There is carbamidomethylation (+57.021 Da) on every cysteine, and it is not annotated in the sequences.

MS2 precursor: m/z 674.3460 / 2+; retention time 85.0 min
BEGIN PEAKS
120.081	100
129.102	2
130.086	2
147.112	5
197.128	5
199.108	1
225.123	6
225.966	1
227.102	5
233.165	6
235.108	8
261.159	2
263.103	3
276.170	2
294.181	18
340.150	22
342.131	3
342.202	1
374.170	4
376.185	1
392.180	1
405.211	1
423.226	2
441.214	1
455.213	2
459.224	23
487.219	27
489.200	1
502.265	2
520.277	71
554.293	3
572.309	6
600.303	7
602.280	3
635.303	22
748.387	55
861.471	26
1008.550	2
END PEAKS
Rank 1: (-17.03)-QLDFILDPEFK
Est. probability: 0.99
Elemental formula: C65H94N12O19 | Calculated mass: 1346.6758 Da | Matched intensity: 97% | Bond coverage: 9 of 10 | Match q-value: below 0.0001 | Neutral mass: 1346.677 Da | Stretches of unproven order: Q1-L2
Fragment matches: 147.11 y1, 294.18 y2, 423.23 y3, 520.28 y4, 635.30 y5, 748.39 y6, 861.47 y7, 225.12 b2, 340.15 b3, 487.22 b4, 600.30 b5, 129.10 y1-H2O, 130.09 y1-NH3, 276.17 y2-H2O, 405.21 y3-H2O, 502.27 y4-H2O, 197.13 a2, 459.22 a4, 572.31 a5, 199.11 internal PE-CO, 227.10 internal PE, 233.17 internal FI-CO, 235.11 internal DF-CO, 261.16 internal FI, 263.10 internal DF, 342.13 internal DPE, 342.20 internal ILD, 374.17 internal PEF, 376.19 internal LDF, 455.21 internal LDPE, 489.20 internal DPEF, 120.08 Imm-F

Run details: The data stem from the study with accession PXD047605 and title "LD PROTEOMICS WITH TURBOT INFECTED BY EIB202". Taxonomy: Scophthalmus maximus. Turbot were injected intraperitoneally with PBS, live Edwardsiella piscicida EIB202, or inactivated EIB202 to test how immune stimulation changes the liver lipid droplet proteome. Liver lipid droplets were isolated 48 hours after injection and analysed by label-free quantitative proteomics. The sample: material: liver lipid droplets; time: 48 hours post-injection; treatment: PBS injection (control). The proteins were cleaved with trypsin. Instrument: Q Exactive HF, HCD.